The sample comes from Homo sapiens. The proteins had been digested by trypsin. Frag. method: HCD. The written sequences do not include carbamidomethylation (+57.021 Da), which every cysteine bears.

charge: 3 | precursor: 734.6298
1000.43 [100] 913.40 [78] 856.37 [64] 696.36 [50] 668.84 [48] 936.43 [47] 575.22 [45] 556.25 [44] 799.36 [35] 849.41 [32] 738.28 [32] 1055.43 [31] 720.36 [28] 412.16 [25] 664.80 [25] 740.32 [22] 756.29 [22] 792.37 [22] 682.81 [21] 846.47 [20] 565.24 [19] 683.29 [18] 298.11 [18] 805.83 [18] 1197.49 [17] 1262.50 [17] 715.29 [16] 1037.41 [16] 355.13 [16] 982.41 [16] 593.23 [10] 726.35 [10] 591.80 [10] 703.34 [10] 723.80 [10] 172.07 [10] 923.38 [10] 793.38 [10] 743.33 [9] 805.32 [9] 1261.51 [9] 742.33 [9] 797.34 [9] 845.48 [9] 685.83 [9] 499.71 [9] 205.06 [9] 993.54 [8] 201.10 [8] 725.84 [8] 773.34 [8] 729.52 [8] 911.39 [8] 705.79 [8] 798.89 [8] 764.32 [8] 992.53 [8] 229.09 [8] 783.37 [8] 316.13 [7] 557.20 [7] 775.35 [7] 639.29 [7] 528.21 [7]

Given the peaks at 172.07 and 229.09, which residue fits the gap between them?
They sit 57.02 apart, and that matches glycine (G) (residue mass 57.02).

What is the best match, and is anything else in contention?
{"GGGGSGGYYGQGGM(ox)SGGGWR(me)GM(ox)Y": "almost certain, 99%"}

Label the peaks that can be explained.
- b3, 172.07
- a4, 201.10
- internal GM(ox), 205.06
- b4, 229.09
- b5-H2O, 298.11
- b5, 316.13
- b6-H2O, 355.13
- b7-H2O, 412.16
- y4, 556.25
- y10-H2O++, 565.24
- b8-H2O, 575.22
- b8, 593.23
- y14-NH3++, 715.29
- y14++, 723.80
- b9-H2O, 738.28
- y5, 742.33
- b9, 756.29
- y6, 799.36
- y15++, 805.32
- y7, 856.37
- y8, 913.40
- b11-H2O, 923.38
- y9-CH4SO, 936.43
- y9-H2O, 982.41
- y9, 1000.43
- b13-H2O, 1037.41
- b13, 1055.43
- y12, 1261.51